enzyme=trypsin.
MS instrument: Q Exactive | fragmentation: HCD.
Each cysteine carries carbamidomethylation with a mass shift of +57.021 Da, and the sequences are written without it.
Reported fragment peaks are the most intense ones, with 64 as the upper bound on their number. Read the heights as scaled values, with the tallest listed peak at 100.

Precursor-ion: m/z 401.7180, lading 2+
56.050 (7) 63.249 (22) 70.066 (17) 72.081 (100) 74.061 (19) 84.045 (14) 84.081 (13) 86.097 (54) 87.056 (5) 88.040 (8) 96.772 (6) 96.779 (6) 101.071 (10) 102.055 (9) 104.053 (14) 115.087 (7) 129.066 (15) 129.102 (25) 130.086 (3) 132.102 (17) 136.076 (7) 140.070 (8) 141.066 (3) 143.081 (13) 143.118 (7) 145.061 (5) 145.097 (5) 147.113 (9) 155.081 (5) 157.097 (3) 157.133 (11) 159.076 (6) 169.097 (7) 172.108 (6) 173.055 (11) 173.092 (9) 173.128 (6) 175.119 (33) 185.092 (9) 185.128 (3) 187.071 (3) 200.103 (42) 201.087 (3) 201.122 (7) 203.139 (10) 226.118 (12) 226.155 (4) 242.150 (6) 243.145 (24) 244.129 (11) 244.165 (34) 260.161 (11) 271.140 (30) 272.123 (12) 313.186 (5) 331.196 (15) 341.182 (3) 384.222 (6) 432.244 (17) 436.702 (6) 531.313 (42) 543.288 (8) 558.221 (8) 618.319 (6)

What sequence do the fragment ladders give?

The neutral mass of the precursor (m/z 401.7180, 2+) is 801.421 Da.

y ions: C-terminus first, starting mass water plus a proton (19.018):
y1 147.113: +128.095 = K
y2 244.165: +97.052 = P
y3 331.196: +87.031 = S
y4 432.244: +101.048 = T
y5 531.313: +99.069 = V
From the last y ion up to MH+: 271.12 = tentatively D + R, order unknown

b series, N-terminal end first, starting from the mass of a proton (1.007):
b2 173.055: +172.048 = tentatively D + G, order unknown
b3 272.123: +99.068 = V

So far the sequence reads <172.048>VVTSPK, with masses in place of the unread parts.

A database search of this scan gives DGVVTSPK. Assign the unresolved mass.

172.048: DG, 172.048 by calculation
Whole peptide: calculated 801.423 Da, measured 801.421.

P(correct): 99%
Matched peaks: 72.081 is immonium V, 531.313 is y5, 244.165 is y2, 129.102 is y1-H2O, 74.061 is immonium T, 70.066 is immonium P, 432.244 is y4, 331.196 is y3, 84.081 is immonium K-NH3, 272.123 is b3, 173.055 is b2, 244.129 is a3, 147.113 is y1, 88.040 is a1, 313.186 is y3-H2O, 145.061 is a2, 226.155 is y2-H2O, 130.086 is y1-NH3